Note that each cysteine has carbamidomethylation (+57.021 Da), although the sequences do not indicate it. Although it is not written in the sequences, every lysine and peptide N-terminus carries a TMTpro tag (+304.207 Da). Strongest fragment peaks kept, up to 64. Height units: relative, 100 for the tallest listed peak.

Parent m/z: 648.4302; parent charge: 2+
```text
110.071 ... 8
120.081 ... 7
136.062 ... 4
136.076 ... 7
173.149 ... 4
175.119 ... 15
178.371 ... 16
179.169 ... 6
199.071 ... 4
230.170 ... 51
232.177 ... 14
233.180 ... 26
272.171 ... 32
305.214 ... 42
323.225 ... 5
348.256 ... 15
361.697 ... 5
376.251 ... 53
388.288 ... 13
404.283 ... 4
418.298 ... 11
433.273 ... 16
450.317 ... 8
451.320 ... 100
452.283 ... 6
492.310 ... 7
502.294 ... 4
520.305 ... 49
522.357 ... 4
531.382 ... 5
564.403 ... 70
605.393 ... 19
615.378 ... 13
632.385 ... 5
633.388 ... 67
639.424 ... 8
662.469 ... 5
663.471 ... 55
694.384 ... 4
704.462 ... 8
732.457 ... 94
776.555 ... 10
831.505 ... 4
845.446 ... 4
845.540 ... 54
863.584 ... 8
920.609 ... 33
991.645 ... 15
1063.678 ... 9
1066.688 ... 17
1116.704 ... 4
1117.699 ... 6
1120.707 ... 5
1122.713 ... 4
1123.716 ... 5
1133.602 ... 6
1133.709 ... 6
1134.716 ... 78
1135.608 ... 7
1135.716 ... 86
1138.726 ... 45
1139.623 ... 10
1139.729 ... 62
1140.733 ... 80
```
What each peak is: {"305.214": "cleaved tag", "348.256": "a1+", "376.251": "b1+", "433.273": "b2+", "451.320": "y1+", "492.310": "a3+", "502.294": "b3-H2O+", "520.305": "b3+", "564.403": "y2+", "605.393": "a4+", "615.378": "b4-H2O+", "633.388": "b4+", "639.424": "p-H2O++", "663.471": "y3+", "704.462": "a5+", "732.457": "b5+", "776.555": "y4+", "845.540": "b6+", "863.584": "y5+", "920.609": "y6+"}
Ranked matches:
1. AGSIVLK (99%)
Mods: only the fixed ones
Chemical formula: C47[13C]14H108N10[15N]4O15
Calculated mass: 1294.8470 Da
Error: -0.9 ppm
Explained intensity: 50%
Bonds covered: 6 of 6
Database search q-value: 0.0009
Protein: Actin-related protein 2/3 complex subunit 5 (Arpc5, Q9CPW4)
Location: 75-81
Taxon: Mus musculus
Neutral mass: 1294.846 Da
Order taken from the database: none

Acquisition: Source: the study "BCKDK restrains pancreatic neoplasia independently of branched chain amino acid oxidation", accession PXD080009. The sample analysed here came from Mus musculus. Pancreas ground under liquid nitrogen, lysed with SDC, S-trap tryptic digestion, TMTpro 16-plex labelling, Fe-NTA phosphopeptide enrichment, nanoLC Orbitrap Fusion Lumos with FAIMS, DDA hrMS2. Sample details: material: pancreas tissue; extract: phosphopeptide enrichment (Fe-NTA). Protease used: trypsin. Instrument and fragmentation method: Orbitrap Fusion Lumos, HCD.